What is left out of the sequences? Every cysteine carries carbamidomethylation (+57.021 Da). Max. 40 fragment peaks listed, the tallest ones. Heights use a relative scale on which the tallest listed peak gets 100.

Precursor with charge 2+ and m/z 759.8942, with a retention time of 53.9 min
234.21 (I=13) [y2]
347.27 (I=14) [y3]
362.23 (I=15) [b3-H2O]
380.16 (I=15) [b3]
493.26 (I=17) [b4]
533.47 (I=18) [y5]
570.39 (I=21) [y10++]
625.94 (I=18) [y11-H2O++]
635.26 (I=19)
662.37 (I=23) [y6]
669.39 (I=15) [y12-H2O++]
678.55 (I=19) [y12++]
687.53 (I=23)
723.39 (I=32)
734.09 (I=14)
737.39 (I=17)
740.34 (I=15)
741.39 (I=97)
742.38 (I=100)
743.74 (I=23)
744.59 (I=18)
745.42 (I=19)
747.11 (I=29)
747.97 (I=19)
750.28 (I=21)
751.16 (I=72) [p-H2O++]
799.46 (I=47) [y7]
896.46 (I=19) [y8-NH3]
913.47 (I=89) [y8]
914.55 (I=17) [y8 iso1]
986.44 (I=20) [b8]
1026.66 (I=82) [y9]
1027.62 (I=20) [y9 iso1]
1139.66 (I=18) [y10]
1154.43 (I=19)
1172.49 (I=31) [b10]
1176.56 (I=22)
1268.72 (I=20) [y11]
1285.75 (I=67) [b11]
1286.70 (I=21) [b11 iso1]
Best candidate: YSEIINHESVISK 99%
Modified residues: none
Molecular formula: C67H107N17O23
Calculated mass: 1517.7726 Da
Explained intensity: 59%
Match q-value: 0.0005
Taxon: Saccharomyces cerevisiae
Measured neutral mass: 1517.774 Da
Residues the ladder does not order: S9-V10, S12-K13

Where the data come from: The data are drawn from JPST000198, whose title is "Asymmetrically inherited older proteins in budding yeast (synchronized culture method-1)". Sample species: Saccharomyces cerevisiae. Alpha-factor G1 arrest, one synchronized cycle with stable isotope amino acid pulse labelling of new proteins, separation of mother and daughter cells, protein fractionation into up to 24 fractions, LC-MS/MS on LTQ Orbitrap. Experimental condition: material: mother cells; treatment: alpha-factor synchronization; time: one cell cycle after G1 release; fraction: fraction 9. Protein cleavage by trypsin. Which instrument? LTQ Orbitrap. Fragments were measured at unit resolution, so match them within 0.5 m/z.